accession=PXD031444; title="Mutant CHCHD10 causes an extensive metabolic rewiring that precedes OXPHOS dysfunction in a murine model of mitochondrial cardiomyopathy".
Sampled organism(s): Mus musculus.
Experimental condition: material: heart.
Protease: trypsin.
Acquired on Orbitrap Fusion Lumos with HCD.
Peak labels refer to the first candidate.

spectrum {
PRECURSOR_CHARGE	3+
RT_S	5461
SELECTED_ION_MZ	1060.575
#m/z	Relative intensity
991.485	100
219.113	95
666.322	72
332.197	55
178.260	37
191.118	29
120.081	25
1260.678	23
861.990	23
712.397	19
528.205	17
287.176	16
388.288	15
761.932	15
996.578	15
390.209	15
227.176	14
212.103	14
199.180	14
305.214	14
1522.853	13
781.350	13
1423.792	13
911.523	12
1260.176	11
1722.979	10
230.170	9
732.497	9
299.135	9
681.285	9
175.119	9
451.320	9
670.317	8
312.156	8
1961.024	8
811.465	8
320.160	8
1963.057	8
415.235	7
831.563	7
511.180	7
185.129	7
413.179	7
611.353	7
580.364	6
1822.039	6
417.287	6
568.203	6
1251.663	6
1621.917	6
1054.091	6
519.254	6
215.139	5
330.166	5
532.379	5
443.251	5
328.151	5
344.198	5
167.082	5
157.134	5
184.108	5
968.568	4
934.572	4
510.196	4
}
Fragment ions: 175.119 is y1 +R | 390.209 is y3 +TN | 519.254 is y4 +E | 666.322 is y5 +F | 781.350 is y6 +D | 991.485 is y8 +PI | 1423.792 is y9 +K[+304.2071] | 712.397 is y9^2 | 1522.853 is y10 +V | 761.932 is y10^2 | 1621.917 is y11 +V | 811.465 is y11^2 | 1722.979 is y12 +T | 861.990 is y12^2 | 1822.039 is y13 +V | 911.523 is y13^2 | 996.578 is y15^2 +GL | 1054.091 is y16^2 +D | 1260.176 is y20^2 | 219.113 is b2 +FA | 332.197 is b3 +I | 1251.663 is y20-NH3^2 | 191.118 is a2 | 157.134 is int AI-CO | 184.108 is int PN-CO | 185.129 is int AI | 199.180 is int IL-CO | 212.103 is int PN | 215.139 is int LT | 227.176 is int IL | 299.135 is int PNS | 312.156 is int LTD-H2O | 330.166 is int LTD | 413.179 is int PNSN | 443.251 is int ILTD | 528.205 is int PNSND | 532.379 is int VK[+304.2071] | 732.497 is int TVVK[+304.2071] | 120.081 is immonium F | 305.214 is cleaved tag | 1260.678 is y20^2+i
Top hit: FAILTDPNSNDGLVTVVK[+304.2071]PIDFETNR
How sure: 99%
Modifications: a TMTpro tag on K18
Theoretical neutral mass: 3178.6835 Da
Explained intensity: 79%
Order not fixed by the main ion series: F1-A2, L4-D6, P7-N10, G12-L13, P19-I20, T24-N25